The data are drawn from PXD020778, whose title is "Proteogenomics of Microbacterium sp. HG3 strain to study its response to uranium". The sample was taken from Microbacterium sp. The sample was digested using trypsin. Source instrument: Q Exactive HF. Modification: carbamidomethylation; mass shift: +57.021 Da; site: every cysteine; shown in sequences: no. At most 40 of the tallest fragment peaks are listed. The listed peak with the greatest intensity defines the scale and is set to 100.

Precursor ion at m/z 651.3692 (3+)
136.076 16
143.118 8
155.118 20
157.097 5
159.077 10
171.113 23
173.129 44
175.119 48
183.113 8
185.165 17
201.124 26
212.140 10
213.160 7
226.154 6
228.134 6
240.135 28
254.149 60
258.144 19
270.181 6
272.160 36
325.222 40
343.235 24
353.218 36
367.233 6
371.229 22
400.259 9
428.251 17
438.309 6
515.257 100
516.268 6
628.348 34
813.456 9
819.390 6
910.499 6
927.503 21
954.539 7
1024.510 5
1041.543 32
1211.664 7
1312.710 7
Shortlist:
1) LGTVLGVTGINNGKLPQDR | confident
PTMs: none
Chemical formula: C84H146N26O27
Calculated monoisotopic mass: 1951.0851 Da
Precursor mass error: +0.4 ppm
Bond coverage: 9 of 18
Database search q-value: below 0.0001
Observed mass: 1951.086 Da
Order not shown by the fragments: L1-G2, L5-I10, G13-K14, P16-D18
Peak assignments: 143.12 = a2; 157.10 = int GV; 159.08 = int GT; 171.11 = b2; 173.13 = int TV-CO; 175.12 = y1; 183.11 = int TV-H2O; 185.17 = int VL-CO; 201.12 = int TV; 213.16 = int VL; 228.13 = int IN; 240.14 = int GTV-H2O; 254.15 = b3-H2O; 258.14 = int GTV; 270.18 = int VLG; 272.16 = b3; 343.24 = a4; 353.22 = b4-H2O; 371.23 = b4; 515.26 = y4; 628.35 = y5; 813.46 = y7; 927.50 = y8; 1024.51 = y9-NH3; 1041.54 = y9